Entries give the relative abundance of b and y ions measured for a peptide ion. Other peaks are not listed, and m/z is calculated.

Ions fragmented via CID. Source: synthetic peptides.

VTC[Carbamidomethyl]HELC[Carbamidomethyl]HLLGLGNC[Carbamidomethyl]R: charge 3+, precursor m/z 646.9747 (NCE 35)
201.1234,0.02 <b2+>
225.0999,0.01 <y3++>
249.6101,0.01 <b4++>
310.1527,0.01 <y5++>
314.1314,0.01 <b5++>
335.1496,0.02 <y2+>
361.1540,0.01 <b3+>
395.2054,0.02 <y7++>
449.1925,0.05 <y3+>
450.6888,0.02 <b7++>
451.7475,0.02 <y8++>
498.2129,0.04 <b4+>
506.2140,0.40 <y4+>
519.2182,0.60 <b8++>
520.2769,0.12 <y9++>
575.7603,0.80 <b9++>
600.2922,0.06 <y10++>
619.2980,0.31 <y5+>
627.2555,0.08 <b5+>
632.3022,0.57 <b10++>
656.8343,0.03 <y11++>
660.8130,0.19 <b11++>
676.3195,0.92 <y6+>
717.3550,0.27 <b12++>
721.3556,0.11 <y12++>
740.3396,0.09 <b6+>
745.8658,0.08 <b13++>
789.4036,1.00 <y7+>
802.8872,0.02 <b14++>
869.9003,0.28 <y14++>
900.3702,0.10 <b7+>
902.4877,0.16 <y8+>
920.4242,0.08 <y15++>
1037.4292,0.06 <b8+>
1039.5465,0.01 <y9+>
1150.5132,0.02 <b9+>
1199.5771,0.01 <y10+>
1263.5973,0.01 <b10+>
1312.6613,0.01 <y11+>
1320.6188,0.01 <b11+>

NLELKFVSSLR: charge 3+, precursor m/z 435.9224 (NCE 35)
144.6051,0.01 <y2++>
175.1190,0.02 <y1+>
188.1212,0.01 <y3++>
228.1343,0.20 <b2+>
231.6372,0.04 <y4++>
281.1714,0.02 <y5++>
288.2030,0.02 <y2+>
299.6816,0.01 <b5++>
354.7056,0.03 <y6++>
357.1768,0.05 <b3+>
373.2158,0.02 <b6++>
375.2350,0.06 <y3+>
418.7531,0.10 <y7++>
422.7500,0.13 <b7++>
462.2671,0.39 <y4+>
466.2660,0.03 <b8++>
470.2609,0.02 <b4+>
475.2951,0.18 <y8++>
509.7820,0.01 <b9++>
539.8164,1.00 <y9++>
561.3355,0.03 <y5+>
566.3240,0.01 <b10++>
596.3585,0.06 <y10++>
598.3559,0.02 <b5+>
708.4039,0.03 <y6+>
745.4243,0.06 <b6+>
836.4988,0.01 <y7+>
844.4927,0.02 <b7+>
931.5247,0.01 <b8+>
949.5829,0.01 <y8+>
1018.5568,0.01 <b9+>

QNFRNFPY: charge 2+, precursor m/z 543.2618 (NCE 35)
182.0812,0.01 <y1+>
243.1088,0.03 <b2+>
273.6428,0.01 <b4++>
279.1339,1.00 <y2+>
348.6768,0.01 <y5++>
390.1772,0.04 <b3+>
404.1985,0.03 <b6++>
422.2110,0.11 <y6++>
426.2024,0.07 <y3+>
452.7249,0.25 <b7++>
479.2325,0.01 <y7++>
540.2453,0.01 <y4+>
546.2783,0.01 <b4+>
660.3212,0.04 <b5+>
696.3464,0.06 <y5+>
807.3896,0.60 <b6+>
843.4148,0.09 <y6+>
904.4424,0.01 <b7+>
957.4577,0.01 <y7+>

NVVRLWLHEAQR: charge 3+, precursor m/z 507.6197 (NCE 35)
152.0924,0.01 <y2++>
175.1190,0.04 <y1+>
187.6110,0.02 <y3++>
214.1186,0.04 <b2+>
235.1477,0.01 <b4++>
252.1323,0.01 <y4++>
303.1775,0.02 <y2+>
313.1870,0.01 <b3+>
320.6617,0.33 <y5++>
374.2146,0.25 <y3+>
377.2037,0.05 <y6++>
384.7294,0.02 <b6++>
441.2714,0.03 <b7++>
469.2881,0.04 <b4+>
470.2434,0.06 <y7++>
503.2572,0.08 <y4+>
509.8009,0.01 <b8++>
526.7855,0.01 <y8++>
574.3222,0.09 <b9++>
582.3722,0.05 <b5+>
604.8360,0.05 <y9++>
609.8408,0.03 <b10++>
640.3162,0.29 <y5+>
654.3702,1.00 <y10++>
673.8701,0.04 <b11++>
703.9044,0.07 <y11++>
753.4002,0.06 <y6+>
768.4515,0.11 <b6+>
881.5356,0.24 <b7+>
939.4796,0.01 <y7+>
1018.5945,0.01 <b8+>
1052.5636,0.01 <y8+>
1147.6371,0.01 <b9+>
1208.6647,0.01 <y9+>
1218.6742,0.01 <b10+>

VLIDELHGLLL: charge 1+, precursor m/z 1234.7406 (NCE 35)
358.2700,0.01 <y3+>
415.2915,0.01 <y4+>
441.2708,0.01 <b4+>
552.3504,0.09 <y5+>
570.3134,0.03 <b5+>
665.4344,0.06 <y6+>
683.3974,0.04 <b6+>
794.4771,0.03 <y7+>
820.4564,0.25 <b7+>
877.4778,0.39 <b8+>
909.5040,0.03 <y8+>
990.5618,1.00 <b9+>
1022.5881,0.02 <y9+>
1103.6459,0.96 <b10+>
1135.6721,0.01 <y10+>

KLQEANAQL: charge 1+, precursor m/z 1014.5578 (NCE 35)
331.1976,0.01 <y3+>
370.2449,0.07 <b3+>
445.2405,0.01 <y4+>
499.2875,0.13 <b4+>
516.2776,0.02 <y5+>
570.3246,0.21 <b5+>
645.3203,0.03 <y6+>
684.3675,0.20 <b6+>
755.4046,0.62 <b7+>
773.3788,0.09 <y7+>
883.4632,1.00 <b8+>
886.4629,0.06 <y8+>